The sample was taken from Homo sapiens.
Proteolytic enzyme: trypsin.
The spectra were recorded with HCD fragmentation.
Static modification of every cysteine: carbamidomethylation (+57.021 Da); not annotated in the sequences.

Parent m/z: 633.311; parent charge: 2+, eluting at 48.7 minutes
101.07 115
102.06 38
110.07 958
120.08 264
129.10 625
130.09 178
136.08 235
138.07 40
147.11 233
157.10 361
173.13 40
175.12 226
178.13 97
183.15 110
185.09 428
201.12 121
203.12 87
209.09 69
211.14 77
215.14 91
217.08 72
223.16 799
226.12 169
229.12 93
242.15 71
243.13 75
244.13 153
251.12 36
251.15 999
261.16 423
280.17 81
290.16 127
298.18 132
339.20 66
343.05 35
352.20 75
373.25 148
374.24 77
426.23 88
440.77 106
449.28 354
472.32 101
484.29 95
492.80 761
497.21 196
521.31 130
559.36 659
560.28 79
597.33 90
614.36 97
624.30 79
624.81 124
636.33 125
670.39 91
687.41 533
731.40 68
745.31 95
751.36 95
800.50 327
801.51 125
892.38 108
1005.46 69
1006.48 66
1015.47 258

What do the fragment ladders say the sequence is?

Precursor m/z 633.311, charge 2+, neutral mass 1264.607 Da.

y series | from C-terminus | start H2O + H+ (19.018):
y1 147.11: +128.09 = K
y2 261.16: +114.05 = N
y3 374.24: +113.08 = L/I
y4 521.31: +147.07 = F
y5 636.33: +115.02 = D
y6 751.36: +115.03 = a mass that would fit D
y8 1015.47: +264.11 = a gap that fits T + Y (order open)
Intact peptide (MH+) less the final y ion: 250.14 = a gap that fits H + L/I (order open)

The b-ion series, read from the N-terminus, with a start of 1.007 (one proton):
b2 251.15: +250.14 = a gap that fits H + L/I (order open)
b3 352.20: +101.05 = T
b(n) 745.31: +393.11 = residues left unassigned
b(n) 892.38: +147.07 = F
b(n) 1005.46: +113.08 = L/I
Subtract the last b ion from the whole peptide (MH+, less water): 242.14 = a gap that fits E + L/I, or K + N (order open)

The complement of y 751.36 lies 163.06 from b 352.20: Y

From these steps alone: [gap 250.14]TY[gap 115.03]DFLNK. Mass does not tell L from I, so L stands for either.

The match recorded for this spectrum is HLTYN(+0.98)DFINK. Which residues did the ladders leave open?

Gap 250.14 -> HL (250.143)
Gap 115.03 -> N(+0.98) (115.027)
Total: 1264.609 Da calculated, 1264.607 Da from the precursor.

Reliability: near certain
Labelled peaks:
mz,ion
251.15,b(2)
110.07,H immonium
223.16,a(2)
129.10,y(1)-H2O
261.16,y(2)
120.08,F immonium
1015.47,y(8)
136.08,Y immonium
147.11,y(1)
130.09,y(1)-NH3
244.13,y(2)-NH3
521.31,y(4)
636.33,y(5)
892.38,b(7)
745.31,b(6)
751.36,y(6)
215.14,int. LT
624.30,prec-H2O^2
374.24,y(3)
352.20,b(3)
1005.46,b(8)